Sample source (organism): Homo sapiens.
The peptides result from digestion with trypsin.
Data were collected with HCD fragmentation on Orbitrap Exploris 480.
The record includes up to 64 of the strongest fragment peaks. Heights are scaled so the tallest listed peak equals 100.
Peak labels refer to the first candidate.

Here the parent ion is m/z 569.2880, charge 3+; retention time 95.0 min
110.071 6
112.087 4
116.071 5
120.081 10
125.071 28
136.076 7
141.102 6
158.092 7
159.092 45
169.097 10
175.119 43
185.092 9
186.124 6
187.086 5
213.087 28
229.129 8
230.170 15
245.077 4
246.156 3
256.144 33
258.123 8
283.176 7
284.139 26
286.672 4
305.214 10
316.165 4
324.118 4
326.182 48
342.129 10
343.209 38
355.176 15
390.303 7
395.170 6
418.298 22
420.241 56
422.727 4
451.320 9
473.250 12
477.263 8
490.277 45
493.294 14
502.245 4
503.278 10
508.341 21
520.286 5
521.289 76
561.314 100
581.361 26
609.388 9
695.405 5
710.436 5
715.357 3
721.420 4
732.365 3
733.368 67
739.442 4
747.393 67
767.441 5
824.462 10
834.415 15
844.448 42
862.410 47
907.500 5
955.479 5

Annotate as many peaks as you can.
* 175.119 = y(1) +R
* 246.156 = y(2) +A
* 343.209 = y(3) +P
* 490.277 = y(4) +F
* 561.314 = y(5) +A
* 747.393 = y(6) +W
* 844.448 = y(7) +P
* 422.727 = y(7)^2
* 420.241 = b(1) +[+304.2071]-D
* 521.289 = b(2) +T
* 733.368 = b(4) +PD
* 862.410 = b(5) +E
* 158.092 = y(1)-NH3
* 229.129 = y(2)-NH3
* 326.182 = y(3)-NH3
* 473.250 = y(4)-NH3
* 955.479 = y(8)-H2O
* 503.278 = b(2)-H2O
* 715.357 = b(4)-H2O
* 493.294 = a(2)
* 834.415 = a(5)
* 141.102 = internal PA-CO
* 169.097 = internal PA
* 185.092 = internal PD-CO
* 213.087 = internal PD
* 245.077 = internal DE
* 256.144 = internal PW-CO
* 258.123 = internal WA
* 284.139 = internal PW
* 316.165 = internal AFP
* 324.118 = internal PDE-H2O
* 342.129 = internal PDE
* 355.176 = internal PWA
* 502.245 = internal PWAF
* 112.087 = Imm-R-NH3
* 120.081 = Imm-F
* 159.092 = Imm-W
* 305.214 = intact tag

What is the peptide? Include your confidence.
#1 [+304.2071]-DTPDEPWAFPAR: secure

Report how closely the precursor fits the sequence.
theoretical_mz=569.2884; error=-0.6 ppm.

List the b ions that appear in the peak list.
b1, b2, b4 and b5.